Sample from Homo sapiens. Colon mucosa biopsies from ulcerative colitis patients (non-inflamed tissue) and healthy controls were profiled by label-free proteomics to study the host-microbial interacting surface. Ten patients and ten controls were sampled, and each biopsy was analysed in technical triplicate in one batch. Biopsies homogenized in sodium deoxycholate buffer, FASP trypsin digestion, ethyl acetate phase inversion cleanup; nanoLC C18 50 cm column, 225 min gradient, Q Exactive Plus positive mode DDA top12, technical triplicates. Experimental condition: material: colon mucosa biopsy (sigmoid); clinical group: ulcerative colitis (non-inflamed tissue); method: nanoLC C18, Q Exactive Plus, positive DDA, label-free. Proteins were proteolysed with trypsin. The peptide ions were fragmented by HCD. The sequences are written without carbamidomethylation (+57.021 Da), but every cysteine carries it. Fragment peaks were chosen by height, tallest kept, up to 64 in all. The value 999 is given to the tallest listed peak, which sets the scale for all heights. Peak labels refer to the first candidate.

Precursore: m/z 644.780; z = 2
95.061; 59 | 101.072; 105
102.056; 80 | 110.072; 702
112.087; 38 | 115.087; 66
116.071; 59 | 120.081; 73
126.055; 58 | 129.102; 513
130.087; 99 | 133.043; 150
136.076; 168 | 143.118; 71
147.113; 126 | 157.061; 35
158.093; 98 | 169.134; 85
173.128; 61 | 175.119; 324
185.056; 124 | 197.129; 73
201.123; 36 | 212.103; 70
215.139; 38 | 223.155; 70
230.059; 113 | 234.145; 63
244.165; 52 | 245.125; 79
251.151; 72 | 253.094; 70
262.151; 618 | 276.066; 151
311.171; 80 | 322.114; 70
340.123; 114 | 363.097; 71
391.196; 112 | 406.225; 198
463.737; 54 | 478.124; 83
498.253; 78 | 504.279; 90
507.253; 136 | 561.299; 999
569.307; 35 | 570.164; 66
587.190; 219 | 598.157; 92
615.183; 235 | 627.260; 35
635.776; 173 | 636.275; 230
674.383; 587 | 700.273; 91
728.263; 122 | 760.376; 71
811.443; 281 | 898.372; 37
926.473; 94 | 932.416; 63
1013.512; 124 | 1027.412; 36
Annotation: 102.056 E immonium, 110.072 H immonium, 112.087 R-NH3 immonium, 133.043 a1, 158.093 y1-NH3, 175.119 y1, 223.155 internal HL-CO, 245.125 y2-NH3, 251.151 internal HL, 253.094 internal DH, 262.151 y2, 276.066 b2, 322.114 internal SDH-H2O, 340.123 internal SDH, 363.097 b3, 391.196 y3, 406.225 y7++, 463.737 y8++, 478.124 b4, 498.253 y9-H2O++, 504.279 y4, 507.253 y9++, 561.299 y5, 587.190 a5, 615.183 b5, 635.776 precursor-H2O++, 636.275 precursor-NH3++, 674.383 y6, 700.273 a6, 728.263 b6, 811.443 y7, 898.372 b8, 926.473 y8, 1013.512 y9, 1027.412 b9
First choice: CDSDHLGLESR [strong]
Mods: only the fixed ones
Formula: C50H81N17O21S
Cleavages seen: 9 of 10
Protein: Beta-1,3-galactosyl-O-glycosyl-glycoprotein beta-1,6-N-acetylglucosaminyltransferase 3 (GCNT3, O95395)
Organism: Homo sapiens
Neutral mass: 1287.545 Da